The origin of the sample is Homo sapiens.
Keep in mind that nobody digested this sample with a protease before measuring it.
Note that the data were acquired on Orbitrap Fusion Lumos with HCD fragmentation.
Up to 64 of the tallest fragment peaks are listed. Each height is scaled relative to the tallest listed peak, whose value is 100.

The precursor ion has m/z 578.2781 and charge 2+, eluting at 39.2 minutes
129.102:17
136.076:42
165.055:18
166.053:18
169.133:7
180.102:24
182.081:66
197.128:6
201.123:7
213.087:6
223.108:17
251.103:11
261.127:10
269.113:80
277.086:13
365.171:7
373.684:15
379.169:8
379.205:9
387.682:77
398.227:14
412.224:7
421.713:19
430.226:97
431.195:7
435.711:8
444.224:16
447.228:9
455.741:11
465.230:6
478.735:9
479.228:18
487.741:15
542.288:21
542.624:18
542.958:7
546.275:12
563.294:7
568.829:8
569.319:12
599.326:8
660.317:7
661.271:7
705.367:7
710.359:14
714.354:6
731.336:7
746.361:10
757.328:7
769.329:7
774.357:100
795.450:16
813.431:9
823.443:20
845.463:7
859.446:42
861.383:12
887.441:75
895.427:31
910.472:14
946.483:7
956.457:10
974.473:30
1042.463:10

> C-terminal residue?
Tyrosine, symbol Y.

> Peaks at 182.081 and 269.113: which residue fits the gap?
They sit 87.032 apart, and that matches serine (S) (residue mass 87.032).

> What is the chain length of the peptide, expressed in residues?
The peptide has 9 residues.

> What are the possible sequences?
{"LM[Oxidation]ERNNLSY": "very high"}

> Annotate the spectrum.
182.08: y1 +Y
269.11: y2 +S
895.43: y7
1042.46: y8 +M[Oxidation]
261.13: b2 +LM[Oxidation]
546.28: b4 +ER
660.32: b5 +N
774.36: b6 +N
387.68: b6++
887.44: b7 +L
444.22: b7++
974.47: b8 +S
487.74: b8++
251.10: y2-H2O
197.13: b2-CH4SO
710.36: b6-CH4SO
757.33: b6-NH3
379.17: b6-NH3++
823.44: b7-CH4SO
435.71: b7-NH3++
910.47: b8-CH4SO
956.46: b8-H2O
478.74: b8-H2O++
479.23: b8-NH3++
746.36: a6
859.45: a7
946.48: a8
201.12: int(LS)
277.09: int(M[Oxidation]E)
136.08: immonium Y

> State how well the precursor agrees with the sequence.
The calculated m/z comes out at 578.2768, for an error of +2.3 ppm.

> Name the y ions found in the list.
y1, y2, y7 and y8.